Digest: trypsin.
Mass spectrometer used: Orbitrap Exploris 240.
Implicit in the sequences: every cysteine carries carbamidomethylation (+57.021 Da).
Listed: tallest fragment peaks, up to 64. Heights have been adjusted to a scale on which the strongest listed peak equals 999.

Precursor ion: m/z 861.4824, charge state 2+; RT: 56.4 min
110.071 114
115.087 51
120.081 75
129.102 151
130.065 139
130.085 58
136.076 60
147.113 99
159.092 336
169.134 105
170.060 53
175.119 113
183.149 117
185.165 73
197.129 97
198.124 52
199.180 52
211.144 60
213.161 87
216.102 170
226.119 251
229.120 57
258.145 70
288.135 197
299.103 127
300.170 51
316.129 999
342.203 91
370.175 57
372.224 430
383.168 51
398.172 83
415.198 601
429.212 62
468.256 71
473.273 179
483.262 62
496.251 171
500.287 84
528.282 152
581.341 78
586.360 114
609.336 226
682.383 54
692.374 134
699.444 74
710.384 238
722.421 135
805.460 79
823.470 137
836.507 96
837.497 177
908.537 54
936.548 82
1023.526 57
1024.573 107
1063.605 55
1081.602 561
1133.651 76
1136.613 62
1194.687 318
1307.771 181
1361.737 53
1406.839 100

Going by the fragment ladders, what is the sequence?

The precursor sits at m/z 861.4824 with charge 2+, so the neutral mass is 1720.950 Da.

Beginning at water plus a proton (19.018), read the y ions from the C-terminus:
y1 147.113: +128.095 = K
y3 372.224: +225.111 = perhaps P + Q (order unknown)
y4 473.273: +101.049 = T
y5 586.360: +113.087 = L/I
y6 699.444: +113.084 = L/I
y7 836.507: +137.063 = H
y9 1024.573: +188.066 = perhaps G + M, or S + T (order unknown)
y10 1081.602: +57.029 = G
y11 1194.687: +113.085 = L/I
y12 1307.771: +113.084 = L/I
y13 1406.839: +99.068 = V
Intact peptide (MH+) less the final y ion: 315.12 = perhaps E + W (order unknown)

b series (read from the N-terminus; start 1.007, a proton):
b2 316.129: +315.122 = perhaps E + W (order unknown)
b3 415.198: +99.069 = V
b4 528.282: +113.084 = L/I
b? 1023.526: +495.244 = an unassigned stretch
b? 1136.613: +113.087 = L/I

The steps fix <gap 315.122>VLLG<gap 188.066>HLLT<gap 225.111>K, where a mass stands for residues that they leave open. Leu and Ile weigh the same, so both are written L.

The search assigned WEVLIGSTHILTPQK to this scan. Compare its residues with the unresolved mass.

315.122 = WE (calculated 315.122)
188.066 = ST (calculated 188.080)
225.111 = PQ (calculated 225.111)
Whole peptide: calculated 1720.951 Da, measured 1720.950.

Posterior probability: 0.99
Fragment annotation: 316.129 b2; 415.198 b3; 1081.602 y10; 372.224 y3; 159.092 immonium W; 1194.687 y11; 226.119 internal PQ; 288.135 a2; 1307.771 y12; 473.273 y4; 528.282 b4; 129.102 y1-H2O; 586.360 y5; 110.071 immonium H; 1024.573 y9; 1406.839 y13; 147.113 y1; 836.507 y7; 342.203 internal EVL; 213.161 internal VL; 500.287 a4; 699.444 y6; 185.165 internal VL-CO; 258.145 y2-NH3; 1136.613 b10; 130.085 y1-NH3; 229.120 internal EV; 1023.526 b9; 198.124 internal PQ-CO; 383.168 internal GSTH